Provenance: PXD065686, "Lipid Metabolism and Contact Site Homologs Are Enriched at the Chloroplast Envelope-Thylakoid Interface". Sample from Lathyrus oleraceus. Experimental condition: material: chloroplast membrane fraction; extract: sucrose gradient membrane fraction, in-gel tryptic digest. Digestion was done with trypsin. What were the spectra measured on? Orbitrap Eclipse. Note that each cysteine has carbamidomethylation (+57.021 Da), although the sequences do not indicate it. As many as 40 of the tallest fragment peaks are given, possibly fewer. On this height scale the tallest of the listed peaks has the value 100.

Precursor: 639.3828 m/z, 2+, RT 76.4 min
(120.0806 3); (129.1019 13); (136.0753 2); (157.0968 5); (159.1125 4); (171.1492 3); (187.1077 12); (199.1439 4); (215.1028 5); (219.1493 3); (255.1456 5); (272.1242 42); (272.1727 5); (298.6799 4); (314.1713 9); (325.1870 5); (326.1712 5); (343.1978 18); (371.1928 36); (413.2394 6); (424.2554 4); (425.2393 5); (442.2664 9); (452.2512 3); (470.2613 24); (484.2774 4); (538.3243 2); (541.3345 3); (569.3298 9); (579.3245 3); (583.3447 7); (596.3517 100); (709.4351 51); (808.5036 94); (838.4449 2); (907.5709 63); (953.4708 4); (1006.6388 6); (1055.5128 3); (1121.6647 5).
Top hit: GVDVVVIPAGVPR
Confidence in the match: 99%
Mods: none; Monoisotopic mass: 1276.7503 Da; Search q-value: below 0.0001; Precursor neutral mass: 1276.751 Da
Peak labels:
- y(2), 272.1727
- y(6), 596.3517
- y(6)(2+), 298.6799
- y(7), 709.4351
- y(8), 808.5036
- y(9), 907.5709
- y(10), 1006.6388
- y(11), 1121.6647
- b(2), 157.0968
- b(3), 272.1242
- b(4), 371.1928
- b(5), 470.2613
- b(6), 569.3298
- y(2)-NH3, 255.1456
- y(6)-NH3, 579.3245
- b(5)-H2O, 452.2512
- a(2), 129.1019
- a(4), 343.1978
- a(5), 442.2664
- a(6), 541.3345
- int(VV-CO), 171.1492
- int(VD-CO), 187.1077
- int(VV), 199.1439
- int(VD), 215.1028
- int(VDV), 314.1713
- int(PAGV), 325.1870
- int(VDVV), 413.2394